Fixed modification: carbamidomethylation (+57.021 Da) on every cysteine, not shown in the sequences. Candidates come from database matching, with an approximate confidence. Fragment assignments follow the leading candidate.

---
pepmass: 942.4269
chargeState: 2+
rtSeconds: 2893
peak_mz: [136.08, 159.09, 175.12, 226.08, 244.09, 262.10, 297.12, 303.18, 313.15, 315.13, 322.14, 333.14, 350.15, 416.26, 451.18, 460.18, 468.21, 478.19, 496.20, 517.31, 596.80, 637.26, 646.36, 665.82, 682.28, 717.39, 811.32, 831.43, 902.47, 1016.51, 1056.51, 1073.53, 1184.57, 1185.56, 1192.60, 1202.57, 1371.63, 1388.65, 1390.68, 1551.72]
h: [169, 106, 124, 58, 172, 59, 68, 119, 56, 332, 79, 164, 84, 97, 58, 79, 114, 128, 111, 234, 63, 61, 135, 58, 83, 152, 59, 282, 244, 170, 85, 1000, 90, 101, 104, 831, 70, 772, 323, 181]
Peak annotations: 175.12: y1+ +R, 303.18: y2+ +Q, 416.26: y3+ +L, 517.31: y4+ +T, 646.36: y5+ +E, 717.39: y6+ +A, 831.43: y7+ +N, 902.47: y8+ +A, 1016.51: y9+ +N, 1073.53: y10+ +G, 1202.57: y11+ +E, 1388.65: y12+ +W, 1551.72: y13+ +Y, 262.10: b3+ +SSS, 333.14: b4+ +A, 496.20: b5+ +Y, 682.28: b6+ +W, 811.32: b7+ +E, 1056.51: y10-NH3+, 1184.57: y11-H2O+, 1185.56: y11-NH3+, 1371.63: y12-NH3+, 244.09: b3-H2O+, 315.13: b4-H2O+, 478.19: b5-H2O+, 468.21: a5+, 350.15: int(YW), 136.08: imm(Y), 159.09: imm(W)
Peptide matches:
1. SSSAYWEGNANAETLQR	99%
Calculated monoisotopic mass: 1882.8446 Da
Error: -2.8 ppm
Matched intensity: 86%
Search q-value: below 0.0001
Neutral mass: 1882.839 Da
Order not fixed by the main ion series: none

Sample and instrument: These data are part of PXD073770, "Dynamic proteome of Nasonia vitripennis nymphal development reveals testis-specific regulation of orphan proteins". The sample is from Nasonia vitripennis. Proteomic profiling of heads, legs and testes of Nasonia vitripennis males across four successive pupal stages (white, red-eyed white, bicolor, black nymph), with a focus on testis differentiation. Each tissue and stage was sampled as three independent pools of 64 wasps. The proteins underwent trypsin digestion. The mass spectrometer used for acquisition was Q Exactive HF.